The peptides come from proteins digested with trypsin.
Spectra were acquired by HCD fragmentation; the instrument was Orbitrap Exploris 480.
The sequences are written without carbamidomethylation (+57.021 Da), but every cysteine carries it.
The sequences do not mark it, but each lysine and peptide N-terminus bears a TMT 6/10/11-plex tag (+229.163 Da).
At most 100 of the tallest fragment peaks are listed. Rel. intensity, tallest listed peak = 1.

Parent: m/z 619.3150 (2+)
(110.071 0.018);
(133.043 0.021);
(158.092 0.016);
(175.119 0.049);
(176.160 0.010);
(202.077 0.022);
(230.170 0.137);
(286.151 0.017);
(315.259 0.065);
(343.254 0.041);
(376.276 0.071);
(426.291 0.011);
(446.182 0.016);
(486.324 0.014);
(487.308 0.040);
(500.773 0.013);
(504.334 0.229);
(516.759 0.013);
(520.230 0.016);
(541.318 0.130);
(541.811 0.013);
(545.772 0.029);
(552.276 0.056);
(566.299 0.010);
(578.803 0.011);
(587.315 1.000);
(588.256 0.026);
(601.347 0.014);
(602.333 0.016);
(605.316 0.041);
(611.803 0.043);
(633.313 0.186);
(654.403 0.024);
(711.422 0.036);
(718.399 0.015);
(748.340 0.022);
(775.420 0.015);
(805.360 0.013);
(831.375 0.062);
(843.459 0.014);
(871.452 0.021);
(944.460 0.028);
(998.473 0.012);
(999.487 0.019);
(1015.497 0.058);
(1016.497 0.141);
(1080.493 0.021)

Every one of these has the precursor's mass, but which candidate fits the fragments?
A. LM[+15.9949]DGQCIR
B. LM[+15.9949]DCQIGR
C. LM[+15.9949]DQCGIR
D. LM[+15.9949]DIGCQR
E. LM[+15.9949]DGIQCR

LM[+15.9949]DIGCQR (D). b and y ions matched: 5 for A, 5 for B, 5 for C, 8 for D and 6 for E.

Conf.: firm, 99%
Marked peaks:
m/z 175.12: y1
m/z 520.23: y4
m/z 633.31: y5
m/z 748.34: y6
m/z 343.25: b1
m/z 605.32: b3
m/z 718.40: b4
m/z 775.42: b5
m/z 158.09: y1-NH3
m/z 286.15: y2-NH3
m/z 446.18: y3-NH3
m/z 831.38: y7-CH4SO
m/z 426.29: b2-CH4SO
m/z 541.32: b3-CH4SO
m/z 654.40: b4-CH4SO
m/z 711.42: b5-CH4SO
m/z 871.45: b6-CH4SO
m/z 315.26: a1
m/z 587.32: precursor-CH4SO(2+)
m/z 133.04: C(cam) immonium
m/z 230.17: intact tag